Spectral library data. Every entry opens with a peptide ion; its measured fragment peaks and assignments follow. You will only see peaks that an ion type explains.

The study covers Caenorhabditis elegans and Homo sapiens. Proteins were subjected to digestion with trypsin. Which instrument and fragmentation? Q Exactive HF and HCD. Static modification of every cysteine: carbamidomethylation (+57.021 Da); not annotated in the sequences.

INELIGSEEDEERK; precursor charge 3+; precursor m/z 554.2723
129.103[77] y_1-H2O
130.087[54] y_1-NH3
147.113[73] y_1
200.139[12] a_2
211.108[38] b_2-NH3
228.134[45] b_2
303.213[13] y_2
340.151[24] b_3-NH3
357.177[63] b_3
432.258[19] y_3
511.226[20] y_8²⁺
539.736[59] y_9²⁺
561.301[15] y_4
596.281[43] y_10²⁺
676.333[21] y_5
805.367[26] y_6
934.408[15] y_7
1021.440[17] y_8
1060.455[12] y_9-H2O
1078.462[100] y_9
1191.568[24] y_10
Confidence: 99%

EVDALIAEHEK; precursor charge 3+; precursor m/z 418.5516
88.040[11] imm(D)
102.056[23] a_1
110.072[29] imm(H)
129.103[35] y_1-H2O
130.087[21] y_1-NH3
147.113[38] y_1
201.124[53] a_2
211.108[46] b_2-H2O
229.117[8] b_2
258.145[12] y_2-H2O
276.156[11] y_2
300.155[34] internal DAL
307.151[11] y_5²⁺
326.135[37] b_3-H2O
338.145[26] internal AEH
363.692[14] y_6²⁺
413.214[43] y_3
420.234[8] y_7²⁺
451.230[8] internal IAEH
467.188[20] internal AEHE
524.249[10] y_4-H2O
542.257[21] y_4
613.295[100] y_5
726.379[52] y_6
839.465[10] y_7
Confidence: 99%

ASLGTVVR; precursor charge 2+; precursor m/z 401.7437
60.045[3] imm(S)
72.082[4] imm(V)
74.061[1] imm(T)
86.097[100] imm(L/I)
112.087[1] imm(R-NH3)
131.082[26] a_2
141.066[4] b_2-H2O
143.118[2] internal LG-CO
158.092[3] y_1-NH3
159.077[24] b_2
171.113[5] internal LG
173.129[30] internal SL-CO
175.119[21] y_1
183.113[3] internal SL-H2O
199.145[2] internal VV
201.123[7] internal SL
228.651[1] y_4-H2O²⁺
240.135[6] internal SLG-H2O
254.150[8] b_3-H2O
257.161[14] y_2-NH3
258.144[5] internal SLG
272.161[2] b_3
274.187[6] y_2
313.703[8] y_6-H2O²⁺
356.232[2] y_3-NH3
357.215[2] y_7-H2O²⁺
373.256[8] y_3
456.294[1] y_4-H2O
474.304[14] y_4
513.315[14] y_5-H2O
531.325[79] y_5
626.400[3] y_6-H2O
644.410[25] y_6
713.429[3] y_7-H2O
731.442[6] y_7
Confidence: 99%